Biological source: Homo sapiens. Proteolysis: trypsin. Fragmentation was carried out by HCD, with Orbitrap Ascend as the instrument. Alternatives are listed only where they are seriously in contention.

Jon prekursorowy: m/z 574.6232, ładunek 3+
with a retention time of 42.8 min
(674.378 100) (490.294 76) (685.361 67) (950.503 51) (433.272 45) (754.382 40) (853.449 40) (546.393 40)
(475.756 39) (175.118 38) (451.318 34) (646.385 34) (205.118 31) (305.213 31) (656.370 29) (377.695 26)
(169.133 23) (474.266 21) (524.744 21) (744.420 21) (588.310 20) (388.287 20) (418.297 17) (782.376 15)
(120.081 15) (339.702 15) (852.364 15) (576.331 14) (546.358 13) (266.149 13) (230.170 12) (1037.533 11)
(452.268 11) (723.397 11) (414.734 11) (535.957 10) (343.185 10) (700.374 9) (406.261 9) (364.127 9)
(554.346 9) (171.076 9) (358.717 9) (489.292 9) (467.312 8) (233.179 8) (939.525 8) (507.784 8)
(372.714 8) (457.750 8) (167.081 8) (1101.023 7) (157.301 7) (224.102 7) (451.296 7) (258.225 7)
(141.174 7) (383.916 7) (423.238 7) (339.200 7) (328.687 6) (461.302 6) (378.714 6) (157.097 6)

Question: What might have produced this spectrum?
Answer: (tmtpro)-QGPSPVS(ph)PNALDR
Assignment confidence: very strong

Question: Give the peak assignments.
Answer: 674.378 (b4), 490.294 (b2), 685.361 (y6), 950.503 (y9-H3PO4), 433.272 (b1), 754.382 (y7-H3PO4), 853.449 (y8-H3PO4), 475.756 (y9-H3PO4++), 175.118 (y1), 646.385 (a4), 305.213 (cleaved tag), 656.370 (b4-H2O), 377.695 (y7-H3PO4++), 474.266 (y4), 524.744 (y9++), 588.310 (y5), 852.364 (y7), 1037.533 (y10-H3PO4), 343.185 (y6++), 364.127 (internal PVS(ph)), 939.525 (b7-H3PO4)